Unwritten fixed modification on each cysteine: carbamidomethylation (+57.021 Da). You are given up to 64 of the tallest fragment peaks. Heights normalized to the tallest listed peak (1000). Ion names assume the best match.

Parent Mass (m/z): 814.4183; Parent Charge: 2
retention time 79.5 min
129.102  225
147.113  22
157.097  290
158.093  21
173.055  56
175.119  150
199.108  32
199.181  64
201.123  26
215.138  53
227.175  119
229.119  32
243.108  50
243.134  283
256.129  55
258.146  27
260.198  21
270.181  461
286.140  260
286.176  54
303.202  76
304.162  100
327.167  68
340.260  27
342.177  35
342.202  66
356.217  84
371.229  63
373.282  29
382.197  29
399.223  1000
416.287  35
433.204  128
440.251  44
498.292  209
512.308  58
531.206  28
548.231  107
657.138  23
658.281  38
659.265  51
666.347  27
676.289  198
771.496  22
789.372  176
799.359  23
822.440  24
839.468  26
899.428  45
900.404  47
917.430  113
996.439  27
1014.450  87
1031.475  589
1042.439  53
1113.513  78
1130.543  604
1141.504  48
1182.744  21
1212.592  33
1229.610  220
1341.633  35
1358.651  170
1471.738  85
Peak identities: 175.119 y1 +R | 304.162 y2 +E | 433.204 y3 +E | 548.231 y4 +D | 676.289 y5 +Q | 789.372 y6 +I | 917.430 y7 +Q | 1031.475 y8 +N | 1130.543 y9 +V | 1229.610 y10 +V | 1358.651 y11 +E | 1471.738 y12 +L | 157.097 b1 +(+43.01)-I | 270.181 b2 +L | 399.223 b3 +E | 498.292 b4 +V | 839.468 b7 +VNQ | 158.093 y1-NH3 | 531.206 y4-NH3 | 658.281 y5-H2O | 659.265 y5-NH3 | 899.428 y7-H2O | 900.404 y7-NH3 | 1014.450 y8-NH3 | 1113.513 y9-NH3 | 1212.592 y10-NH3 | 1341.633 y11-NH3 | 822.440 b7-NH3 | 129.102 a1 | 371.229 a3 | 201.123 internal EV-CO | 215.138 internal LE-CO | 229.119 internal EV | 243.108 internal NQ | 243.134 internal LE | 342.177 internal VNQ | 342.202 internal LEV
Best candidate: (+43.01)-ILEVVNQIQDEER - 99%
PTMs: carbamylation on the N-terminus | Formula: C68H114N20O26 | Monoisotopic mass: 1626.8213 Da | Share of listed intensity explained: 81% | From protein: Endonuclease domain-containing 1 protein (ENDOD1, O94919) | Neutral mass: 1626.822 Da | Order not shown by the fragments: none

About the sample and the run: This sample is of Homo sapiens origin. The sample: clinical group: histologically normal; time: adult; material: CD4+ T cells; extract: basic reversed-phase peptide fractionation; method: basic reversed-phase fractionation, LTQ Orbitrap Elite; fraction: 10. Protein cleavage by trypsin. The peptide ions were fragmented by HCD.